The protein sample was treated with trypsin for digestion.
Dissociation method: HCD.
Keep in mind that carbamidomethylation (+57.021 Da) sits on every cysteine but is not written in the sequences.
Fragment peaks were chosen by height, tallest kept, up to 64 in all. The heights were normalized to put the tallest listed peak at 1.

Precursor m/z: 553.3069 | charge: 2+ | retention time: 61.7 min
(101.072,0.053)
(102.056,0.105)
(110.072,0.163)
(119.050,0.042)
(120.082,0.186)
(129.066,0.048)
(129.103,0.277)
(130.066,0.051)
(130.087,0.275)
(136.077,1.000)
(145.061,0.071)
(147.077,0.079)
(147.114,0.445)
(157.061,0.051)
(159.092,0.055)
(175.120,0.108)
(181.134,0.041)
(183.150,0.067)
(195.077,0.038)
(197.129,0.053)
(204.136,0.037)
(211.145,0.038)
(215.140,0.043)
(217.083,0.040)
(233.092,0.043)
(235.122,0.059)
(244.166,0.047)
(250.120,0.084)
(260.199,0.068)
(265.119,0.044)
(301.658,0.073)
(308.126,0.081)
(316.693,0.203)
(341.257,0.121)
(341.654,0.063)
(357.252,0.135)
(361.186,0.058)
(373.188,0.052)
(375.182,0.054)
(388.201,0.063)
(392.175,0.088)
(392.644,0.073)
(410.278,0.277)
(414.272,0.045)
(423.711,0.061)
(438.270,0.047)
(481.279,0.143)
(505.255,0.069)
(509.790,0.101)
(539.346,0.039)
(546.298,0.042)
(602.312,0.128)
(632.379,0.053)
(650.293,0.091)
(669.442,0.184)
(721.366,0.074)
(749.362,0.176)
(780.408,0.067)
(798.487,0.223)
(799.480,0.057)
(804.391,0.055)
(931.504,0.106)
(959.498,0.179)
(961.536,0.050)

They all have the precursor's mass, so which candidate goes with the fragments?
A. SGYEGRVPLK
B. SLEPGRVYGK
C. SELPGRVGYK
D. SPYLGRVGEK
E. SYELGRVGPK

(A)
Match counts for b and y ions: 14 for A, 4 for B, 4 for C, 3 for D and 4 for E.

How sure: 0.99
Peaks accounted for: immonium E = 102.056 | y1-H2O = 129.103 | y1-NH3 = 130.087 | immonium Y = 136.077 | b2 = 145.061 | y1 = 147.114 | int PL-CO = 183.150 | int VP = 197.129 | int PL = 211.145 | y2 = 260.199 | b3 = 308.126 | y3 = 357.252 | b7++ = 375.182 | b8++ = 423.711 | y8++ = 481.279 | y9++ = 509.790 | b6 = 650.293 | y6 = 669.442 | a7 = 721.366 | b7 = 749.362 | y7 = 798.487 | a9 = 931.504 | b9 = 959.498